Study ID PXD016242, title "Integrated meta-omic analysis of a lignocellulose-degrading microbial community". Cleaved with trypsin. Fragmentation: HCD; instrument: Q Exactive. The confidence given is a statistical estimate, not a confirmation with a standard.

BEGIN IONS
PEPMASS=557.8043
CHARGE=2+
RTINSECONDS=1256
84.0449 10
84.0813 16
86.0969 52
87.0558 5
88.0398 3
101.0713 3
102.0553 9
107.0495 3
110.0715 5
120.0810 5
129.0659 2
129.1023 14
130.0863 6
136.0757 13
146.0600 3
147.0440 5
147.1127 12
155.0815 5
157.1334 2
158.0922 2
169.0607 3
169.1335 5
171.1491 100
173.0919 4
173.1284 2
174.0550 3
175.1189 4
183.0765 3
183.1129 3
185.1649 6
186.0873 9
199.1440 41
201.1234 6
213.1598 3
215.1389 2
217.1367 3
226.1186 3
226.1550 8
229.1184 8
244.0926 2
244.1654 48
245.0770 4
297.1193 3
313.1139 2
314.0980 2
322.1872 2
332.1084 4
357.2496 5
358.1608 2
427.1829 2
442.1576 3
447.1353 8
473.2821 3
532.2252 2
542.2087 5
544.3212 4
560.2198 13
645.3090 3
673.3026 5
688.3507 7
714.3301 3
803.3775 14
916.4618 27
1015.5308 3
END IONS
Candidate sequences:
  VVLDESDIPK (confident, 99%)
PTMs: none
Elemental formula: C49H83N11O18
Calculated mass: 1113.5918 Da
Error: +2.1 ppm
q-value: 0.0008
From protein: Tryptophan synthase beta chain (trpB, A3DER4)
Position in protein: 9-18
Peak identities:
imm E-H2O 84.0449
imm K-NH3 84.0813
imm L/I 86.0969
imm D 88.0398
imm E 102.0553
y1-H2O 129.1023
y1-NH3 130.0863
y1 147.1127
a2 171.1491
int. VL-CO 185.1649
b2 199.1440
int. LD-CO 201.1234
int. VL 213.1598
y2-H2O 226.1550
int. LD 229.1184
y2 244.1654
int. DE 245.0770
int. DES-H2O 314.0980
int. DES 332.1084
y3 357.2496
int. LDE 358.1608
int. DESD 447.1353
y6 688.3507
y7 803.3775
y8 916.4618
y9 1015.5308